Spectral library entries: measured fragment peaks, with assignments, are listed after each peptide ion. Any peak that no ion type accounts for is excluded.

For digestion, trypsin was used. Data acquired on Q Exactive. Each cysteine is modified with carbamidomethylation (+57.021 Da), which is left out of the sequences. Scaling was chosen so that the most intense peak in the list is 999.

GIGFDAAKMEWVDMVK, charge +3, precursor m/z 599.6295
120.081	322	Imm-F
129.102	481	y1-H2O
130.087	120	y1-NH3
143.118	999	a2
147.113	201	y1
159.076	19	int. DA-CO
159.091	64	Imm-W
171.113	166	b2
177.102	235	int. GF-CO
187.072	47	int. DA
200.140	45	a3
205.097	118	int. GF
219.080	11	int. DM-CO
228.134	45	b3
246.181	70	y2
247.075	31	int. DM
261.090	17	int. ME
263.102	43	int. FD
316.127	11	int. EW
320.124	191	int. GFD
334.140	12	int. FDA
346.141	64	int. VDM
377.222	60	y3
391.161	34	int. GFDA
401.180	29	int. WVD
447.169	22	int. MEW
492.248	78	y4
575.267	14	int. KMEW
591.320	29	y5
777.398	54	y6
906.432	55	y7
1020.472	14	b10
1037.475	110	y8
1165.572	17	y9
1236.610	18	y10
How sure: 99%

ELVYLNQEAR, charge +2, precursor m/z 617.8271
101.072	32	Imm-Q
102.056	56	a1
112.088	12	Imm-R-NH3
136.076	841	Imm-Y
175.120	175	y1
185.165	50	int. LV-CO
213.160	21	int. LV
215.140	850	a2
225.124	126	b2-H2O
228.136	13	int. LN
235.144	127	int. VY-CO
243.110	72	int. NQ
243.134	521	b2
246.156	201	y2
249.161	111	int. YL-CO
263.140	38	int. VY
277.156	43	int. YL
324.193	65	b3-H2O
342.204	62	b3
358.169	14	y3-NH3
372.150	22	int. NQE
375.200	46	y3
391.198	13	int. YLN
485.236	13	int. LNQE
503.257	81	y4
600.277	152	y5-NH3
713.355	48	y6-NH3
730.385	562	y6
876.424	29	y7-NH3
893.450	999	y7
992.519	368	y8
How sure: 99%

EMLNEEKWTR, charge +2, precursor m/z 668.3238
102.056	105	a1
104.053	72	Imm-M
112.088	38	Imm-R-NH3
158.093	83	y1-NH3
175.120	269	y1
216.099	25	int. NE-CO
226.083	52	int. NE-H2O
228.135	91	int. LN
233.096	675	a2
243.080	66	b2-H2O
244.093	128	int. NE
259.139	16	y2-NH3
261.091	351	b2
276.168	171	y2
288.135	22	int. WT
357.175	24	int. LNE
373.136	53	int. NEE
415.713	46	y6-H2O++
444.226	31	int. EKW
445.218	20	y3-NH3
462.247	370	y3
473.230	26	y7-NH3++
590.343	287	y4
603.799	20	y9++
701.377	33	y5-H2O
719.387	411	y5
830.413	60	y6-H2O
848.425	333	y6
945.447	216	y7-NH3
962.468	999	y7
1058.525	80	y8-NH3
1075.556	592	y8
How sure: 99%

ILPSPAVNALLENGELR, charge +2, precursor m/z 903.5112
141.102	143	int. PA-CO
143.118	17	int. AV-CO
157.097	258	int. PS-CO
167.081	116	int. PS-H2O
169.097	477	int. PA
171.112	20	int. AV
175.119	166	y1
185.092	262	int. PS
185.128	24	int. AL
199.181	324	a2
211.143	23	int. LP
214.118	21	int. VN
227.175	144	b2
238.119	41	int. SPA-H2O
256.130	124	int. SPA
268.165	205	int. PAV
285.154	59	int. AVN
288.204	149	y2
299.172	40	int. NAL
353.183	222	int. PSPA
355.195	18	int. SPAV
382.209	76	int. PAVN
452.251	37	int. PSPAV
453.247	98	int. PAVNA
474.269	39	y4
588.311	248	y5
717.351	240	y6
830.436	576	y7
943.519	442	y8
1014.558	399	y9
1111.575	45	y10-NH3
1128.602	999	y10
1227.677	449	y11
1298.710	166	y12
1395.764	912	y13
1482.771	144	y14
1579.850	376	y15
How sure: 99%

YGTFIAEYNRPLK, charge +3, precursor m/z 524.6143
120.082	463	Imm-F
129.103	132	y1-H2O
130.087	60	y1-NH3
136.076	999	Imm-Y
147.113	65	y1
157.134	26	int. IA-CO
159.077	27	int. GT
173.093	15	int. AE-CO
185.129	31	int. IA
201.088	23	int. AE
221.093	65	b2
221.129	133	int. TF-CO
233.166	91	int. FI-CO
249.124	58	int. TF
261.161	21	int. FI
304.131	16	b3-H2O
322.142	11	b3
357.252	27	y3
434.217	12	int. YNR
513.355	11	y4
552.317	13	y9++
627.396	48	y5
773.430	12	y6-NH3
790.458	112	y6
901.501	13	y7-H2O
902.478	27	y7-NH3
919.502	162	y7
973.512	27	y8-NH3
990.540	420	y8
1103.623	64	y9
How sure: 99%